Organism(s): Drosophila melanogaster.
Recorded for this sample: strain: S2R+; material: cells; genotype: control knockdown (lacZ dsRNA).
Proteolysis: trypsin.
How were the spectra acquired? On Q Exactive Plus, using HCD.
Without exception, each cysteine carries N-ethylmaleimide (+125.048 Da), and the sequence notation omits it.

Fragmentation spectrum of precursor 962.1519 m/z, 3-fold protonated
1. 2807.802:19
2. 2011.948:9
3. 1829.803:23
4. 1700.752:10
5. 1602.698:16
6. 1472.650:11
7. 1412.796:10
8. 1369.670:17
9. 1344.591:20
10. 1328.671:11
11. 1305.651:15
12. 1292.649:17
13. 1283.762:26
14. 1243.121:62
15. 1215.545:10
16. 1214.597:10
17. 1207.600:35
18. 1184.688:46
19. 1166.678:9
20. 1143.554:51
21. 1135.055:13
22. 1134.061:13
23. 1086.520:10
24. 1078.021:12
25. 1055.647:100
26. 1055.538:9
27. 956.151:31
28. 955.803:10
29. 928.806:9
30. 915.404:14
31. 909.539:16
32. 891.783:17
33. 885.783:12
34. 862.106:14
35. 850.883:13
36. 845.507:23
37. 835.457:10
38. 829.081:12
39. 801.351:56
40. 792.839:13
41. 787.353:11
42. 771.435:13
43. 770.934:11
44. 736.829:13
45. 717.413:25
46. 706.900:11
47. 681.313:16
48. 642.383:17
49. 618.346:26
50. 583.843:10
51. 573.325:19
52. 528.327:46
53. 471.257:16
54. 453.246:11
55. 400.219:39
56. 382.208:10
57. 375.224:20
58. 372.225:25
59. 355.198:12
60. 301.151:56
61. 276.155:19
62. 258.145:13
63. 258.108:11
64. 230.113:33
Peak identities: 230.113 b3, 258.108 int. EQ, 258.145 y2-H2O, 276.155 y2, 301.151 b4, 372.225 a5, 375.224 y3, 382.208 b5-H2O, 400.219 b5, 453.246 b6-H2O, 471.257 b6, 528.327 y10²⁺, 583.843 y11-H2O²⁺, 618.346 y6, 642.383 y12²⁺, 706.900 y13²⁺, 717.413 y7, 736.829 b14²⁺, 770.934 y14²⁺, 771.435 y14²⁺ isotope, 792.839 b15-NH3²⁺, 801.351 b15²⁺, 835.457 y15²⁺, 845.507 y8, 850.883 b16²⁺, 885.783 y24³⁺, 915.404 b17²⁺, 956.151 prec-H2O³⁺, 1055.647 y10, 1134.061 b21²⁺, 1143.554 y20²⁺, 1166.678 y11-H2O, 1184.688 y11, 1207.600 y21²⁺, 1215.545 b12, 1243.121 y22²⁺, 1283.762 y12, 1292.649 y23²⁺, 1344.591 b13, 1369.670 b26²⁺, 1412.796 y13, 1472.650 b14, 1700.752 b16, 1829.803 b17
Candidate: TGAAVAKDQDEEEQEVEPIKVGSVVEK
Match confidence: 0.99
Modified residues: none; Formula: C122H202N32O48; Calculated monoisotopic mass: 2883.4349 Da; Precursor error: -0.4 ppm; Bond coverage: 17 of 26; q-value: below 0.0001; Precursor neutral mass: 2883.434 Da; Residues whose order the peaks leave open: T1-A3, D8-E12, P18-I19, G22-V24